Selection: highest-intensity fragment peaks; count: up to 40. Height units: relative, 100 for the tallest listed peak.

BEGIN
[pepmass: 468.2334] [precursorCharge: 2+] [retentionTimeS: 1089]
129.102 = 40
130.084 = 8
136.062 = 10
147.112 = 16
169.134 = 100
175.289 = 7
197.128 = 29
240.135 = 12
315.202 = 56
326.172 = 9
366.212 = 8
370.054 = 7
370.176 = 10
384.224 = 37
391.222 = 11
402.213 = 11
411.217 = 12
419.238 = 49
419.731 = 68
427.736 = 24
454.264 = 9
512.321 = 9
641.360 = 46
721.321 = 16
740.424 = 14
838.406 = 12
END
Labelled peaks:
mz,ion
147.112,y1 +K
315.202,y3 +PA
370.176,y6^2 +EKS[+79.9663]
838.406,y7 +V
197.128,b2 +PV
326.172,b3 +E
454.264,b4 +K
129.102,y1-H2O
130.084,y1-NH3
384.224,y4-H3PO4
512.321,y5-H3PO4
641.360,y6-H3PO4
721.321,y6-H2O
740.424,y7-H3PO4
169.134,a2
Leading candidate: PVEKS[+79.9663]PAK
Posterior probability: 99%
Mods: phosphorylation on S5 | Monoisotopic mass: 934.4525 Da | Backbone bonds with an ion: 6 of 7 | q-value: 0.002 | Protein: Histone H1.5 (H1-5, P16401) | Position in protein: 14-21 | Taxon: Homo sapiens | Specificity: one end was not made by the enzyme | Order taken from the database: P6-A7

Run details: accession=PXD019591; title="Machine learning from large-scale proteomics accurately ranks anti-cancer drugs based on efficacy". The sample under study is from Homo sapiens. Sample conditions: material: cancer cell line. Protease for the digest: trypsin. Note that the instrument was Q Exactive Plus.